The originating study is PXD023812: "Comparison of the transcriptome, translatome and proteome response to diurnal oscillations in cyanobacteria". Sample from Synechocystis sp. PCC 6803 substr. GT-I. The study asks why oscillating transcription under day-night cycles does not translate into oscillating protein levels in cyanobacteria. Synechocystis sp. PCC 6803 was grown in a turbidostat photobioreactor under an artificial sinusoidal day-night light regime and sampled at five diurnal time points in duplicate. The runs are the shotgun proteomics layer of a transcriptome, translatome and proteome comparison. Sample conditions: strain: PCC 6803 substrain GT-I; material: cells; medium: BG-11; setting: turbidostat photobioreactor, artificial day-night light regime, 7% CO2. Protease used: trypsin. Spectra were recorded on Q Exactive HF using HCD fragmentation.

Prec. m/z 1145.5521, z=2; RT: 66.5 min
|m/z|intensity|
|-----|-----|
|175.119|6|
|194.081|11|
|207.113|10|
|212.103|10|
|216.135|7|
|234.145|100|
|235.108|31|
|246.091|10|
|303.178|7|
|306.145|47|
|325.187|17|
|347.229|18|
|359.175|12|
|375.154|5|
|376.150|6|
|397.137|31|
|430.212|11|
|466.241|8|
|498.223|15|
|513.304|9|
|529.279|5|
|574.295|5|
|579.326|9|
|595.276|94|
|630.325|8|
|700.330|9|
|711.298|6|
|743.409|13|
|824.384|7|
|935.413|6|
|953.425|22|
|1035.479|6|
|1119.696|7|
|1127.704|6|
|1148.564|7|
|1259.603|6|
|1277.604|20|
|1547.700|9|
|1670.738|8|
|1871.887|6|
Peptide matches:
1. AYALPNLPYDYTALEPC(triox)ISK - 40%
Neutral mass: 2289.090 Da
Matched peaks: y2 234.145 | y3 347.229 | y4 498.223 | y5 595.276 | y13 1547.700 | y16 1871.887 | b2 235.108 | b3 306.145 | b6 630.325 | b7 743.409 | y2-18 216.135 | a2 207.113 | int PN 212.103 | int LPN 325.187 | int PYD 376.150 | int PNLPYD 700.330 | int PYDYTA 711.298